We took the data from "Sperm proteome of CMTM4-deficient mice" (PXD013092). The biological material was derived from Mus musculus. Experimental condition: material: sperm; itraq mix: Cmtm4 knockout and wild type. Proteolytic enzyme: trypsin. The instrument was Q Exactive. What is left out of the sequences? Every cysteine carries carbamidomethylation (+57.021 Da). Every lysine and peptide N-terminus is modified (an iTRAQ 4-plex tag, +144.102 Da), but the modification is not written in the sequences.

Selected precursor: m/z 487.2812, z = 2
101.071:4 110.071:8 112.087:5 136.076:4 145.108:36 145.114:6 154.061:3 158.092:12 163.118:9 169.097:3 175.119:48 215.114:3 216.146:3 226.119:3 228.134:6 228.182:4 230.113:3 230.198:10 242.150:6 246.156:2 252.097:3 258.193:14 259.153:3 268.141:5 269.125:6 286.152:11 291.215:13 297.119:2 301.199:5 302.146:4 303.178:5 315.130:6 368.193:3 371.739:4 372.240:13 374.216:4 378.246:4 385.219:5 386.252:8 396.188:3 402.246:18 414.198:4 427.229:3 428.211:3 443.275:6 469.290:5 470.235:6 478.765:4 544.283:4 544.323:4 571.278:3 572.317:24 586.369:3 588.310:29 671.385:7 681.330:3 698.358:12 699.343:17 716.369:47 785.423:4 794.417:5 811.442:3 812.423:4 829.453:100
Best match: LQGEVQR
Posterior probability: 0.99
Calculated monoisotopic mass: 972.5474 Da
Matched intensity: 57%
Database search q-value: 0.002
Species: Mus musculus
Order taken from the database: none
Peak identities:
mz,ion
175.119,y1 +R
303.178,y2 +Q
402.246,y3 +V
588.310,y5 +GE
716.369,y6 +Q
258.193,b1 +L
386.252,b2 +Q
443.275,b3 +G
572.317,b4 +E
671.385,b5 +V
158.092,y1-17
286.152,y2-17
385.219,y3-17
571.278,y5-17
698.358,y6-18
699.343,y6-17
230.198,a1
544.323,a4
478.765,parent-17^2
228.134,int VQ
297.119,int QGE-18
315.130,int QGE
414.198,int QGEV
101.071,immonium Q
112.087,immonium R-17
145.108,cleaved tag